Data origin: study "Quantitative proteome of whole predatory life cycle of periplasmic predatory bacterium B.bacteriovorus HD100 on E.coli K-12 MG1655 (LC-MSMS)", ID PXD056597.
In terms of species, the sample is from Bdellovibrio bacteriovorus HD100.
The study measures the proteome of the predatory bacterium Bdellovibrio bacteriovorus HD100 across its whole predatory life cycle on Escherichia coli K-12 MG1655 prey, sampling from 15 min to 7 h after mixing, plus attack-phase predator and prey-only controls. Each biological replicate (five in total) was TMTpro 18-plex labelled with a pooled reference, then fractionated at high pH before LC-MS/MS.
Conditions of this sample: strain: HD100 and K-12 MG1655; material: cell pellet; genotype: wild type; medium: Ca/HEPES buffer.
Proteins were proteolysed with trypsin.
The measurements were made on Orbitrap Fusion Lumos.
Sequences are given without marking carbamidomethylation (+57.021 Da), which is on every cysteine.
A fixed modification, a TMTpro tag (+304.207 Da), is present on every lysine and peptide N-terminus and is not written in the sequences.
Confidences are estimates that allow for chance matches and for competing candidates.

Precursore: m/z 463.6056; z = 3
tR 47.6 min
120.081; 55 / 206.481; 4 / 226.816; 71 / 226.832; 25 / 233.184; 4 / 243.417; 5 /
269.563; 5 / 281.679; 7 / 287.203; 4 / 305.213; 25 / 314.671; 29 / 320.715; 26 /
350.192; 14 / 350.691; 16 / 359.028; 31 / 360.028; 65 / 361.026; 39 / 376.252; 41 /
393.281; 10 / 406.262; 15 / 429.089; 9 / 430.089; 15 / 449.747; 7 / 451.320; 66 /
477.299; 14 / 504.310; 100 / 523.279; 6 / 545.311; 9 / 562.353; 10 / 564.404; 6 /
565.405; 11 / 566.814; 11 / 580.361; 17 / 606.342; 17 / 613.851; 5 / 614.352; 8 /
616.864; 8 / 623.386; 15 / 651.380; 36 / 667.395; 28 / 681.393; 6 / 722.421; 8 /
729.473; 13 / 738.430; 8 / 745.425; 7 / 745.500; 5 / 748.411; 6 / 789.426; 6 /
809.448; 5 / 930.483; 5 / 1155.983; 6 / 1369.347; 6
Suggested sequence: AQFASEK
Confidence in the match: very strong, 99%
Lower-ranked matches: none
Molecular formula: C50[13C]14H103N11[15N]4O18 | Error: -0.5 ppm | Intensity explained: 43% | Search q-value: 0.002 | From protein: DNA recombination protein rmuC (Bd0545, Q6MQC9) | Observed mass: 1387.795 Da
Ion assignments:
451.320 → y1+
580.361 → y2+
667.395 → y3+
738.430 → y4+
376.252 → b1+
504.310 → b2+
651.380 → b3+
722.421 → b4+
809.448 → b5+
562.353 → y2-H2O+
281.679 → y2-H2O++
623.386 → a3+
120.081 → immonium F
305.213 → whole tag